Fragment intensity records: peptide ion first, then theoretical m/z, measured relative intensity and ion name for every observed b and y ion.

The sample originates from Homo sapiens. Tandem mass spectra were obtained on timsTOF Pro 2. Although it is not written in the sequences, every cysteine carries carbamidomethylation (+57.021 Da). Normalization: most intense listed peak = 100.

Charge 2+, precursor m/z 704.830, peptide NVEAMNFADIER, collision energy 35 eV
[214.119,9] [b2]
[304.162,38] [y2]
[343.161,41] [b3]
[414.198,38] [b4]
[417.246,28] [y3]
[532.273,30] [y4]
[545.239,37] [b5]
[603.310,37] [y5]
[750.378,33] [y6]
[806.350,13] [b7]
[864.421,17] [y7]
[877.387,7] [b8]
[992.414,7] [b9]
[995.461,54] [y8]
[1066.499,100] [y9]
[1195.541,70] [y10]
[1294.610,10] [y11]

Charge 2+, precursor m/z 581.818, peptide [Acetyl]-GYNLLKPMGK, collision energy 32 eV
[335.175,59] [y3]
[432.228,90] [y4]
[560.323,100] [y5]
[673.407,54] [y6]
[786.491,78] [y7]
[900.534,80] [y8]

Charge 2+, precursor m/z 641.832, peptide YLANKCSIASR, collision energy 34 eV
[262.151,40] [y2]
[277.155,54] [b2]
[333.188,34] [y3]
[348.192,44] [b3]
[446.272,41] [y4]
[462.235,39] [b4]
[533.304,100] [y5]
[693.335,61] [y6]
[821.430,30] [y7]
[935.473,40] [y8]
[950.476,35] [b8]
[1006.510,61] [y9]
[1119.594,28] [y10]

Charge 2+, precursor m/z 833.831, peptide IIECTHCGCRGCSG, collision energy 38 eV
[536.225,19] [y5]
[617.296,38] [b5]
[696.255,45] [y6]
[753.277,75] [y7]
[754.355,75] [b6]
[913.307,19] [y8]
[914.386,89] [b7]
[971.407,23] [b8]
[1050.366,72] [y9]
[1151.414,100] [y10]
[1440.487,100] [y12]

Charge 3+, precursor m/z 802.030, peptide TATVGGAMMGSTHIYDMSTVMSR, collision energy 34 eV
[274.140,34] [b3]
[373.208,12] [b4]
[393.191,6] [y3]
[430.230,37] [b5]
[492.260,15] [y4]
[558.288,21] [b7]
[593.308,36] [y5]
[601.781,37] [y10²⁺]
[670.310,7] [y11²⁺]
[680.340,38] [y6]
[689.329,6] [b8]
[764.350,7] [y13²⁺]
[792.861,25] [y14²⁺]
[811.380,16] [y7]
[858.381,34] [y15²⁺]
[923.901,19] [y16²⁺]
[926.407,8] [y8]
[959.420,32] [y17²⁺]
[987.931,50] [y18²⁺]
[1016.441,100] [y19²⁺]
[1065.976,62] [y20²⁺]
[1071.970,31] [b21²⁺]
[1089.470,15] [y9]
[1116.499,23] [y21²⁺]
[1527.693,6] [y13]
[1584.714,30] [y14]

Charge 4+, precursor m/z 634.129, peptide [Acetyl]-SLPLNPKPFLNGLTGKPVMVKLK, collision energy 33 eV
[260.197,100] [y2]
[388.292,63] [y3]
[407.765,51] [y7²⁺]
[487.360,19] [y4]
[618.401,36] [y5]
[814.522,19] [y7]